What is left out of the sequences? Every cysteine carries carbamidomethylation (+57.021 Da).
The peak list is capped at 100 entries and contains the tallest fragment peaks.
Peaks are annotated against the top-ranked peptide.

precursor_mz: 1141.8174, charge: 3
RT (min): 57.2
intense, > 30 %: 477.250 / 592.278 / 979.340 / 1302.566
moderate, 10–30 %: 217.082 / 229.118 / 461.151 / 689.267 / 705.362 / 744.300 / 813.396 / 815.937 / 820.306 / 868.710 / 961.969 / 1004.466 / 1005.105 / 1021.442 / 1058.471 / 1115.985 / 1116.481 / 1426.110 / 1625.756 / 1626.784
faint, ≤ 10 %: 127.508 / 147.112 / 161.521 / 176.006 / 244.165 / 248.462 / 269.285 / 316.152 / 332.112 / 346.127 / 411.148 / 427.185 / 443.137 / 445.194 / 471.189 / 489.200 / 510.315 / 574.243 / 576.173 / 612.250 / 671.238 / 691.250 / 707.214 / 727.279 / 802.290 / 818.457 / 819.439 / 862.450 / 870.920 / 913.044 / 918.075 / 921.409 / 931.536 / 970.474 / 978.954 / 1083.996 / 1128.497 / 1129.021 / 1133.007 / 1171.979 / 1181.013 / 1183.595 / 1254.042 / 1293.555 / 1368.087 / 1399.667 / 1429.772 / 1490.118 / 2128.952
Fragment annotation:
  147.112 y1+
  217.082 internal-SE
  229.118 b2+
  316.152 b3+
  332.112 internal-DSE
  346.127 internal-SEE
  427.185 b4-H2O+
  445.194 b4+
  461.151 internal-DSEE
  477.250 y4+
  489.200 internal-PFED
  574.243 b5+
  592.278 y5+
  689.267 b6+
  705.362 y6+
  802.290 b7-H2O+
  813.396 y14++
  818.457 y7+
  820.306 b7+
  870.920 y15++
  931.536 y8+
  1058.471 y18++
  1115.985 y19++
  1116.481 y19++ isotope
  1171.979 y20-NH3++
  1183.595 y10+
  1254.042 y21++
  1293.555 y22-H2O++
  1302.566 y22++
  1368.087 y23++
  1399.667 y12+
  1490.118 y25++
Top hit: LDSEEDMPFEDCTNDPESEHDLLLN[+0.9840]GCLK (prob. 0.90)
Modified residues: deamidation on N25; Formula: C141H215N35O58S3; Monoisotopic mass: 3422.4112 Da; Error: +5.6 ppm; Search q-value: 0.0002; Protein match: Histone-lysine N-methyltransferase, H3 lysine-36 specific (NSD1, Q96L73); Location: 449-477; Organism: Homo sapiens; Observed mass: 3422.430 Da; Order taken from the database: L1-D2, F9-E10, C12-N14, P16-E17, S18-E19, H20-D21, G26-L28

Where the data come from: The sample is from Homo sapiens. The sample: material: cell lysate affinity pull-down. The protease here was trypsin. Spectra were acquired by HCD fragmentation; the instrument was Q Exactive Plus.